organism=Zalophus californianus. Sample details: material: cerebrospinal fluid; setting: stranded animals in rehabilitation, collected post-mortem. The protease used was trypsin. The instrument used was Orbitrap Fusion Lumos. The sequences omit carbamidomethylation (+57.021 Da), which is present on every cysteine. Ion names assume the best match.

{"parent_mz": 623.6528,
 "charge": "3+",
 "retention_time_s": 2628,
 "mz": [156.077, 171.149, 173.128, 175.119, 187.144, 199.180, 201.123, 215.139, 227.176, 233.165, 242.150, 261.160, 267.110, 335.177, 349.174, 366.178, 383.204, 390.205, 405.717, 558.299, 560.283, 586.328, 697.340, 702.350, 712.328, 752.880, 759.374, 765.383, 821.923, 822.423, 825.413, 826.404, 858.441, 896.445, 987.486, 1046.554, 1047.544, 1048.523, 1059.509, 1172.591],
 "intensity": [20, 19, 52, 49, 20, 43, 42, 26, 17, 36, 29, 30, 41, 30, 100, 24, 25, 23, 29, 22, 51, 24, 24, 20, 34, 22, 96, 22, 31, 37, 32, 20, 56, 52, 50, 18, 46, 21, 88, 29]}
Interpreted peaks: y1 +R 175.12, y6 712.33, y7 +I 825.41, y8 +A 896.45, y9 +Y 1059.51, y10 +I 1172.59, b2 +HE 267.11, b3 +V 366.18, b5 +PP 560.28, b6 +H 697.34, b6(2+) 349.17, b7(2+) +I 405.72
Suggested sequence: HEVPPHIYAISESAYR
Probability: 0.99
Mods: none
Elemental formula: C85H125N23O25
Calculated mass: 1867.9217 Da
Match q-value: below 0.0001
Species: Zalophus californianus
Neutral mass: 1867.937 Da
Residues whose order the peaks leave open: H1-E2, S11-Y15